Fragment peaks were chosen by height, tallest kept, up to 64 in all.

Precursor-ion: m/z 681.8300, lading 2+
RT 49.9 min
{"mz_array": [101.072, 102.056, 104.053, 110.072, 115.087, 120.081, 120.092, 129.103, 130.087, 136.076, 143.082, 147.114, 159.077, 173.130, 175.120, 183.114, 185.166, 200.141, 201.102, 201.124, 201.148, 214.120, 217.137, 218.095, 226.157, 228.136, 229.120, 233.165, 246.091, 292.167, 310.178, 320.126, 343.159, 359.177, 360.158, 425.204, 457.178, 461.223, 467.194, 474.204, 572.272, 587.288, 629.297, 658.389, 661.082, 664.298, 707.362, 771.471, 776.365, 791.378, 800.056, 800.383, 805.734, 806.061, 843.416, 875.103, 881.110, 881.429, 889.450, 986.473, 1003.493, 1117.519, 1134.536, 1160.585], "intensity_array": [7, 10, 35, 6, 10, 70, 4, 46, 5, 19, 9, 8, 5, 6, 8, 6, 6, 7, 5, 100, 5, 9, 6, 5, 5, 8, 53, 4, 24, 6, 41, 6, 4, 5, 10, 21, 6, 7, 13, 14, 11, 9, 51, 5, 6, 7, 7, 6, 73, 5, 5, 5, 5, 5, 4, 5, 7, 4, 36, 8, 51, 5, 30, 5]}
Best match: DLMNLFGFDYK (0.99)
Mods: none | Mass error: +9.4 ppm | Bonds covered: 9 of 10 | Source protein: Threonine--tRNA ligase (thrS, Q728R5) | Taxon: Nitratidesulfovibrio vulgaris
Ion assignments:
ion	m/z
y(1)	147.114
y(2)	310.178
y(3)	425.204
y(4)	572.272
y(5)	629.297
y(6)	776.365
y(7)	889.450
y(8)	1003.493
y(9)	1134.536
b(2)	229.120
b(3)	360.158
b(4)	474.204
b(5)	587.288
b(7)	791.378
y(1)-H2O	129.103
y(1)-NH3	130.087
y(2)-H2O	292.167
y(8)-NH3	986.473
b(4)-NH3	457.178
a(2)	201.124
internal NL-CO	200.141
internal MN-CO	218.095
internal NL	228.136
internal MN	246.091
internal GFD	320.126
internal LMN	359.177
internal FGFD	467.194
imm M	104.053
imm F	120.081
imm Y	136.076

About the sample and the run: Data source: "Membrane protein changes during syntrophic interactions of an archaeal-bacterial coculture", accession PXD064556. Organisms in this study: Nitratidesulfovibrio vulgaris str. Hildenborough and Methanococcus maripaludis S2. Experimental condition: material: whole cells; medium: CCMA medium, anaerobic, 37 °C; time: stationary phase. Protein digestion was performed with trypsin. The fragmentation method was HCD, and the measurements were made on Orbitrap Exploris 480.